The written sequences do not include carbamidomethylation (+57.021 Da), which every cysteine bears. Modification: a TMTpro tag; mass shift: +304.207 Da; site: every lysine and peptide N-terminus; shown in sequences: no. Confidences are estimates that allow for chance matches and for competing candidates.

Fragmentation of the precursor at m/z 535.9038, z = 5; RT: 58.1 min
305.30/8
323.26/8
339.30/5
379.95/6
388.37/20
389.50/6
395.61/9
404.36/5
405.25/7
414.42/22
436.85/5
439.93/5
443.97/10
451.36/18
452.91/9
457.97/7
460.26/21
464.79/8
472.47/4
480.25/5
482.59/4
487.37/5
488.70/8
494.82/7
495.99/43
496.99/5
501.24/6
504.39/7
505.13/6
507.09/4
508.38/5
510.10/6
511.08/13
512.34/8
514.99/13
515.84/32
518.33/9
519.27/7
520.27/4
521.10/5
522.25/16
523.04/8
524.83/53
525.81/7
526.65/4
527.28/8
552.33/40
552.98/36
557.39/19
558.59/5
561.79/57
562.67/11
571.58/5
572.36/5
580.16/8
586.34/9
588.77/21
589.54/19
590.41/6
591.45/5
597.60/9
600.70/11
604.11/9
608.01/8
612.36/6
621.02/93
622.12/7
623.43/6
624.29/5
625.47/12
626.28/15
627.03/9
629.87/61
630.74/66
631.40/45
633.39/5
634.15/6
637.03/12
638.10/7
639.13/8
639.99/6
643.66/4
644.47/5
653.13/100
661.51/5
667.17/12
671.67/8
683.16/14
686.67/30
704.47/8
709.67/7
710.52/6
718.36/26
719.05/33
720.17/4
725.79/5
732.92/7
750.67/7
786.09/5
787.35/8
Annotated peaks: 451.36 -> y1; 495.99 -> y6^2+; 552.33 -> y7^2+; 621.02 -> y8^2+; 686.67 -> y9^2+; 460.26 -> b5^2+; 524.83 -> b6^2+; 588.77 -> b7^2+; 653.13 -> b8^2+; 718.36 -> b9^2+
Proposed peptides:
1) RSELEEQQMHLNVGLRK (prob. 99%)
PTMs: only the fixed ones
Elemental formula: C102[13C]14H197N31[15N]4O34S
Calculated mass: 2674.4834 Da
Explained intensity: 31%
Backbone bonds with an ion: 8 of 16
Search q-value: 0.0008
Protein: Cytoplasmic dynein 1 heavy chain 1 (DYNC1H1, Q14204)
Precursor neutral mass: 2674.483 Da

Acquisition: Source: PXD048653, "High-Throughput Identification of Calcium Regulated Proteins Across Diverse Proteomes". The sample comes from Homo sapiens. Conditions of this sample: strain: HEK293T; material: cell lysate, soluble fraction after heating; treatment: thermal gradient 42-62 °C (PISA); fraction: 3. Digestion enzyme: trypsin. The peptide ions were fragmented by CID; the mass spectrometer was Orbitrap Eclipse. Low-resolution MS/MS; allow 0.5 m/z on fragment masses.